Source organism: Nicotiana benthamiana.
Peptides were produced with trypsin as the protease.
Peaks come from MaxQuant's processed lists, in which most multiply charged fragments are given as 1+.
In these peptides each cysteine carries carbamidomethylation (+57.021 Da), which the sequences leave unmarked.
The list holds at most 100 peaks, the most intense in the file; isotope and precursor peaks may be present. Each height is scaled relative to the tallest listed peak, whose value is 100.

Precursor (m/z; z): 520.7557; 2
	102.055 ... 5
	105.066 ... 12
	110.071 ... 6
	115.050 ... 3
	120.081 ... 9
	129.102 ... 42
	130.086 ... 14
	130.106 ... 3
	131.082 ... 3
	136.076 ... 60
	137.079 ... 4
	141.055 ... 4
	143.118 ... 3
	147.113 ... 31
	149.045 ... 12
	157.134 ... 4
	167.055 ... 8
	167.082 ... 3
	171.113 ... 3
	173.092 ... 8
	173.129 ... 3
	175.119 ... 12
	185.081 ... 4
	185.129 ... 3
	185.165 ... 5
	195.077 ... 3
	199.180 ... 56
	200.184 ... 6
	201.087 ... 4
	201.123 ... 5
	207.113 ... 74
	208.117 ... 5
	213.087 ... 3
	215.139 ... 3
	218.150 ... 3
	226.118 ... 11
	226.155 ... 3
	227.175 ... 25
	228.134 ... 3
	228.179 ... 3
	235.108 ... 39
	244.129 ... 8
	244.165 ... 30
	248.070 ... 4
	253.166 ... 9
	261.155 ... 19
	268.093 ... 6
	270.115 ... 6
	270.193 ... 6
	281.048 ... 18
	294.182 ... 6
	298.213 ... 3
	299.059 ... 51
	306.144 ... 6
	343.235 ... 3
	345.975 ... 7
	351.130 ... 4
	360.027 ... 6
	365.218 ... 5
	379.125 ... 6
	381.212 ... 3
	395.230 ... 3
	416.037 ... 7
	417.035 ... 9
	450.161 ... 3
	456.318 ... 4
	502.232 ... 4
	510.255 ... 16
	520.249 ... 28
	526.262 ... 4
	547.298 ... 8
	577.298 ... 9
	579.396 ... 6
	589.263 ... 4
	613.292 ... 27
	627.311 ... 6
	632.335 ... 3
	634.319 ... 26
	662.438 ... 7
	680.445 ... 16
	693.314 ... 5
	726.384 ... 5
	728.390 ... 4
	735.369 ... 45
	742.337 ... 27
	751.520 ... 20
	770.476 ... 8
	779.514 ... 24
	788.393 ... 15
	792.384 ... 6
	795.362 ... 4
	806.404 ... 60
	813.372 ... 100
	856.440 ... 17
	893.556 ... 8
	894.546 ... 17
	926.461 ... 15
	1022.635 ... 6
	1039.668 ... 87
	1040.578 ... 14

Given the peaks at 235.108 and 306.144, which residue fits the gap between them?
The two peaks differ by 71.036; this matches alanine (A), residue mass 71.037.

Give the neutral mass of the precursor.
Using (m/z − 1.00728) × 2, the mass is 1039.497 Da.

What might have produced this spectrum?
1) AYATGPDFAK [almost certain, 99%]

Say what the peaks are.
  147.113 y1
  218.150 y2
  365.218 y3
  577.298 y5
  634.319 y6
  735.369 y7
  806.404 y8
  235.108 b2
  306.144 b3
  129.102 y1-H2O
  130.086 y1-NH3
  201.123 y2-NH3
  788.393 y8-H2O
  207.113 a2
  120.081 imm F
  136.076 imm Y
  130.106 y1-H2O isotope
  137.079 imm Y isotope
  208.117 a2 isotope

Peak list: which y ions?
y1, y2, y3, y5, y6, y7 and y8.